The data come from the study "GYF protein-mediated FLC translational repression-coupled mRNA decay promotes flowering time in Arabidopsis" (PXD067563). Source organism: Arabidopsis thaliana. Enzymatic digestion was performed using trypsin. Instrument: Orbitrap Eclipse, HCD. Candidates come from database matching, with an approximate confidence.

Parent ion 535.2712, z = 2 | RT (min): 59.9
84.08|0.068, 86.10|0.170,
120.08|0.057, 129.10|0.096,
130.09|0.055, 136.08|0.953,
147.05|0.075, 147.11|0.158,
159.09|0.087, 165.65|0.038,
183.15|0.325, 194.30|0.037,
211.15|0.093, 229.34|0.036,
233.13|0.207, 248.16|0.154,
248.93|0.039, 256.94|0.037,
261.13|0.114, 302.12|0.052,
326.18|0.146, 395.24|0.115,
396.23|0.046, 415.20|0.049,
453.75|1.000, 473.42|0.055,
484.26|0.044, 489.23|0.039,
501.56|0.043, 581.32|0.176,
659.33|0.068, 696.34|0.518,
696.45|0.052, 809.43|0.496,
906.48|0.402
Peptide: YPIDWFTK
Confidence: 0.99
Alternatives: n/a
Modified residues: none
Formula: C54H72N10O13
Theoretical neutral mass: 1068.5280 Da
Measured neutral mass: 1068.528 Da
Order not fixed by the main ion series: none
Ion assignments:
ion	m/z
y1	147.11
y2	248.16
y3	395.24
y4	581.32
y5	696.34
y6	809.43
y7	906.48
y7 2+	453.75
b2	261.13
y1-H2O	129.10
y1-NH3	130.09
a2	233.13
int. PI-CO	183.15
int. PI	211.15
int. DW	302.12
int. PID	326.18
int. IDW	415.20
imm(K-NH3)	84.08
imm(L/I)	86.10
imm(F)	120.08
imm(Y)	136.08
imm(W)	159.09